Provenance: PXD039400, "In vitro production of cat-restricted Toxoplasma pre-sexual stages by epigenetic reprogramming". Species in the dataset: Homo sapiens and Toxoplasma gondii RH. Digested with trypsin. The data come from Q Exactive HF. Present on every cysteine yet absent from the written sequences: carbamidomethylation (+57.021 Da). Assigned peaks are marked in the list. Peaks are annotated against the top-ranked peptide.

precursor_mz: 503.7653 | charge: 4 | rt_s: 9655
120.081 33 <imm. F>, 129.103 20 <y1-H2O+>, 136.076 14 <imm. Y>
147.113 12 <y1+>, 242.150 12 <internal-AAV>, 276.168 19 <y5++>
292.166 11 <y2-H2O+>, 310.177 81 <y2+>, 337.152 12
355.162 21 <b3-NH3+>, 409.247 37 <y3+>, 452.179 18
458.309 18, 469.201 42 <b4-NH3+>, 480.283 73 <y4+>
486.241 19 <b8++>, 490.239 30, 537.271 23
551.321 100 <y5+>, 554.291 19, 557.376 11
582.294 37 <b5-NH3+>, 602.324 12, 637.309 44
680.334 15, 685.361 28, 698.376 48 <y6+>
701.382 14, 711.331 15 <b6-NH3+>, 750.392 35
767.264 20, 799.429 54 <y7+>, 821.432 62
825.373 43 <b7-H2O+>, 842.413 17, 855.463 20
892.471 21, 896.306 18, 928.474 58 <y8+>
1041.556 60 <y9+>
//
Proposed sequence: QKDNIEDKLETFAAVYK
Certainty: 99%
Mods: none; Elemental formula: C90H142N22O30; Monoisotopic mass: 2011.0262 Da; Mass error: +2.9 ppm; Explained intensity: 65%; Cleavages seen: 9 of 16; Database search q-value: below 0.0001; Protein's organism: Toxoplasma gondii; Precursor neutral mass: 2011.032 Da; Order not shown by the fragments: Q1-K8